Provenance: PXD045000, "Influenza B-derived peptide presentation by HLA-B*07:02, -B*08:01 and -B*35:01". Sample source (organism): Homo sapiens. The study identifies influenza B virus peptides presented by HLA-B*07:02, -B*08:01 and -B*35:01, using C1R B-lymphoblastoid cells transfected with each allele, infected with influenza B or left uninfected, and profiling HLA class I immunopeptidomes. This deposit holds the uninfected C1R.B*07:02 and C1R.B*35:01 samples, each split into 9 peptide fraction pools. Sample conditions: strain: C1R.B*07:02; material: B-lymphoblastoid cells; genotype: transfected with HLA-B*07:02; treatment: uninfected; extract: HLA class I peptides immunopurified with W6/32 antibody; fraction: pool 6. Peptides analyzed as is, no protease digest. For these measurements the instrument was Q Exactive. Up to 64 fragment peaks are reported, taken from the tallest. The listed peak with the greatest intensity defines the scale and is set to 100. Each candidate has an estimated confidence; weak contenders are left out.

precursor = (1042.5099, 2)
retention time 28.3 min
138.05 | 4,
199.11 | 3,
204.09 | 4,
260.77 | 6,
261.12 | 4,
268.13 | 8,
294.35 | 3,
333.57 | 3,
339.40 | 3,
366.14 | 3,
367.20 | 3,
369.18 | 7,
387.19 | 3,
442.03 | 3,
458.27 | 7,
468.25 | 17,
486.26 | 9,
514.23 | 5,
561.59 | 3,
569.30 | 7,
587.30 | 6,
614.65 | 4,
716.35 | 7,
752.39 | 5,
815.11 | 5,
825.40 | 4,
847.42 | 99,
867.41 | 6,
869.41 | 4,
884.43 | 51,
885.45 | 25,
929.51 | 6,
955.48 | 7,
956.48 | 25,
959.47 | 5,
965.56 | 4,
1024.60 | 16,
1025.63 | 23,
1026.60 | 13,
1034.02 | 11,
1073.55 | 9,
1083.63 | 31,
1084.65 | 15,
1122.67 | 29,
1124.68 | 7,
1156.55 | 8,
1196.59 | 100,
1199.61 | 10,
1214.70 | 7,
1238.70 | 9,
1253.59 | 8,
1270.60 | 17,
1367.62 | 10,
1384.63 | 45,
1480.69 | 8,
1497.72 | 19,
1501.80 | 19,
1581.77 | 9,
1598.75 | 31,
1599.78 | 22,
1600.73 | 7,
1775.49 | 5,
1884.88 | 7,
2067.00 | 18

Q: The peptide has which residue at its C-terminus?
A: Asparagine, symbol N.

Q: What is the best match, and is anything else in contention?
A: TPSTVTLNNNSAPANRANQN, 99%

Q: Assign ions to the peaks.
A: [(884.43, "y8"), (1384.63, "y13"), (1598.75, "y15"), (1497.72, "y14"), (1270.60, "y12"), (468.25, "b5-H2O"), (1367.62, "y13-NH3"), (486.26, "b5"), (1480.69, "y14-NH3"), (268.13, "b3-H2O"), (1156.55, "y11"), (716.35, "y6"), (458.27, "a5"), (569.30, "b6-H2O"), (955.48, "y9"), (369.18, "b4-H2O"), (587.30, "b6"), (867.41, "y8-NH3"), (261.12, "y2"), (387.19, "b4"), (199.11, "b2")]

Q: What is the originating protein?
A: Kinase D-interacting substrate of 220 kDa (KIDINS220, Q9ULH0), residues 1679 to 1698.

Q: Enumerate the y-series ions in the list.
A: y2, y6, y8, y9, y11, y12, y13, y14 and y15.

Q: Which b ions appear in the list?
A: b2, b4, b5 and b6.